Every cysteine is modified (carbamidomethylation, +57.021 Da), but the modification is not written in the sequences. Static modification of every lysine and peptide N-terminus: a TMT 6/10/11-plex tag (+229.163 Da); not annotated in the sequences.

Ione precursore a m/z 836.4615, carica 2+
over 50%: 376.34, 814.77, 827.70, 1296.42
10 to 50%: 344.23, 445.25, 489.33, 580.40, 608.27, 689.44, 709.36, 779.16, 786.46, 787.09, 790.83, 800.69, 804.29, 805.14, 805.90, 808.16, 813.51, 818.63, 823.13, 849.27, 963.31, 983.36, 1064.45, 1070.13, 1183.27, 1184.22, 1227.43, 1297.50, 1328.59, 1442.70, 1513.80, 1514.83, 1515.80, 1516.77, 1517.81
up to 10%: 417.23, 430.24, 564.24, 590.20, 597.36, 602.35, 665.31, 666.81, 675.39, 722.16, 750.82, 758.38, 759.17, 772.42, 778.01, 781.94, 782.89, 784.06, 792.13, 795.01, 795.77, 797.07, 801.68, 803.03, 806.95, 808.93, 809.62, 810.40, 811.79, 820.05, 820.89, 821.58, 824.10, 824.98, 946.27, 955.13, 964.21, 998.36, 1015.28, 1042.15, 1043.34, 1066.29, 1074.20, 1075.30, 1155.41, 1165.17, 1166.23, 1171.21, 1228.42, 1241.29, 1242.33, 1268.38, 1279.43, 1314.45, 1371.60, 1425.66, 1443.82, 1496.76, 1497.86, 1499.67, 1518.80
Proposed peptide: NTYTNCSLIK, confident, 99%
Modified residues: only the fixed ones; Monoisotopic mass: 1670.9067 Da; Precursor error: +1.0 ppm; Bond coverage: 9 of 9; Protein: Cyclin-dependent kinase 8 (CDK8, P49336); Protein positions: 286-295
Ions assigned: y1 +K 376.34 | y2 +I 489.33 | y3 +L 602.35 | y4 +S 689.44 | y5 +C 849.27 | y6 +N 963.31 | y7 +T 1064.45 | y8 +Y 1227.43 | y9 +T 1328.59 | b1 +N 344.23 | b2 +T 445.25 | b3 +Y 608.27 | b4 +T 709.36 | b6 +NC 983.36 | b8 +SL 1183.27 | b9 +I 1296.42 | b3-H2O 590.20 | b9-NH3 1279.43 | a2 417.23 | a3 580.40 | parent-H2O++ 827.70 | y6 iso1 964.21 | b8 iso1 1184.22 | y8 iso1 1228.42 | b9 iso1 1297.50

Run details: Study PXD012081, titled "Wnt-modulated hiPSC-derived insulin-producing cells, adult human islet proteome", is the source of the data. The sample was prepared from Homo sapiens. Recorded for this sample: run type: fraction series; material: hiPSC-derived pancreatic endocrine cells and adult pancreatic islets (mixed in TMT pool); extract: basic pH reversed-phase peptide fraction. For digestion, trypsin was used. Fragmentation was carried out by CID, with Orbitrap Fusion as the instrument. The fragment scans are low resolution (about ±0.5 m/z).